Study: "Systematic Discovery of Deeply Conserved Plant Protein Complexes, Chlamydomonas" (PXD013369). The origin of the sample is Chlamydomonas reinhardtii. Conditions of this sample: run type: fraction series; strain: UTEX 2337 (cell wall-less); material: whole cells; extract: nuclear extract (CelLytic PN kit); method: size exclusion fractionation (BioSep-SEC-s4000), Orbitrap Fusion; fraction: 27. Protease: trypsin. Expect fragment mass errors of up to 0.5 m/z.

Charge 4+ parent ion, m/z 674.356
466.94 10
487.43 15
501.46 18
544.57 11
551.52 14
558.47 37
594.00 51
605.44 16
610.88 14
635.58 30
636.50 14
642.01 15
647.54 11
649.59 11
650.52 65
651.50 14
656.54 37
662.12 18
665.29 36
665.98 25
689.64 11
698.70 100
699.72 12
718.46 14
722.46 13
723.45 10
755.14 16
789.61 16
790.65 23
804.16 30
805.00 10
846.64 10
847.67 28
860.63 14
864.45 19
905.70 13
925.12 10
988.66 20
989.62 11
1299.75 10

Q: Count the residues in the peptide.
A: The peptide has 23 residues.

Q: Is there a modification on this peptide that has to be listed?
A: Reportable modification: yes; carbamidomethylation on C1.

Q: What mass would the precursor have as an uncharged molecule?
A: The calculation (m/z − 1.00728) × 4 returns 2693.395 Da.

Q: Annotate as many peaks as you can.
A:
605.44: y5
718.46: y6
846.64: y7
698.70: y12 2+
755.14: y13 2+
790.65: y14 2+
847.67: y15 2+
864.45: b7
501.46: b8 2+
558.47: b9 2+
594.00: b10 2+
1299.75: b11
650.52: b11 2+
804.16: b14 2+
860.63: b15 2+
925.12: b16 2+

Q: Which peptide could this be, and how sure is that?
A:
- C(+57.02)RDYVLGHNALPPLLEQLKENSK 99%